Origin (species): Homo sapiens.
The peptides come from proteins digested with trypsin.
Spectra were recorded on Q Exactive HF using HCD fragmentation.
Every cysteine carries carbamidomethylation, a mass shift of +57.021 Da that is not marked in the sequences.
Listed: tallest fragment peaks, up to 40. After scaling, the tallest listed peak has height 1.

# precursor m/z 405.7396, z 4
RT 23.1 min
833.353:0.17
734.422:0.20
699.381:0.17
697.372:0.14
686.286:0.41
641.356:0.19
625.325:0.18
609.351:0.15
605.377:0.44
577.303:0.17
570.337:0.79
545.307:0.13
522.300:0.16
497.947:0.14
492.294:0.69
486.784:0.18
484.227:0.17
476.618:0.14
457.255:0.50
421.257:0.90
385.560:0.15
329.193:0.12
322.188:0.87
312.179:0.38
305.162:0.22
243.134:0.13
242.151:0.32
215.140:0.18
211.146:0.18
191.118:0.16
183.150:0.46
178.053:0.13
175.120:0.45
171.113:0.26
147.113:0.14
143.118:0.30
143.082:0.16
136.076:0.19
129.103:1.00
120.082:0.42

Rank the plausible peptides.
KPLKSGM[+15.9949]KELAVFR (0.99)

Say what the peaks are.
120.08  imm F
175.12  y1
305.16  y2-NH3
322.19  y2
421.26  y3
492.29  y4
497.95  y13³⁺
545.31  y10-CH4SO²⁺
577.30  y10²⁺
605.38  y5
609.35  y11-CH4SO²⁺
641.36  y11²⁺
734.42  y6

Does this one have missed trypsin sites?
The chain stayed uncut after K4 and K8, which makes 2.

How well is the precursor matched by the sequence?
The calculated m/z is 405.7380, so the error is +4.0 ppm.